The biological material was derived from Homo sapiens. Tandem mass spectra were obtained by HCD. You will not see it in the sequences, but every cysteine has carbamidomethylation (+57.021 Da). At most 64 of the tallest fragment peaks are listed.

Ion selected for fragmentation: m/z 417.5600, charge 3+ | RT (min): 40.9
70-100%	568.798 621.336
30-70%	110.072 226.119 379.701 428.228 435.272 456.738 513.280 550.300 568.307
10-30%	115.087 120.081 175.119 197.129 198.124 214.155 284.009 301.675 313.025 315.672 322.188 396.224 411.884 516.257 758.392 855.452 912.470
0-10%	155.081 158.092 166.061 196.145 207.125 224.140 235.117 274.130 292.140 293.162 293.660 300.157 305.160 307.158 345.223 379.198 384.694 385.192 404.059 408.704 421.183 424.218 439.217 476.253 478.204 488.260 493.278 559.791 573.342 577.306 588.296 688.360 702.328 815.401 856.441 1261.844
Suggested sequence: PQLGPHADLFR (high)
Molecular formula: C57H87N17O15
Monoisotopic mass: 1249.6568 Da
Mass error: +1.1 ppm
Explained intensity: 79%
Backbone bonds with an ion: 10 of 10
From protein: Polycomb protein SCMH1 (SCMH1, Q96GD3)
Protein positions: 607-617
Assigned peaks: y1 at 175.119 | y2 at 322.188 | y3 at 435.272 | y4 at 550.300 | y5 at 621.336 | y6 at 758.392 | y6++ at 379.701 | y7 at 855.452 | y7++ at 428.228 | y8 at 912.470 | y8++ at 456.738 | y9++ at 513.280 | y10++ at 577.306 | b2 at 226.119 | b4 at 396.224 | b5 at 493.278 | b6++ at 315.672 | b8++ at 408.704 | y1-NH3 at 158.092 | y2-NH3 at 305.160 | y10-H2O++ at 568.307 | y10-NH3++ at 568.798 | b4-NH3 at 379.198 | b5-NH3 at 476.253 | b6-NH3++ at 307.158 | a2 at 198.124 | prec-NH3+++ at 411.884 | internal GP at 155.081 | internal PH-CO at 207.125 | internal PH at 235.117 | internal GPH at 292.140 | internal ADL at 300.157 | internal PHAD at 421.183 | immonium H at 110.072 | immonium F at 120.081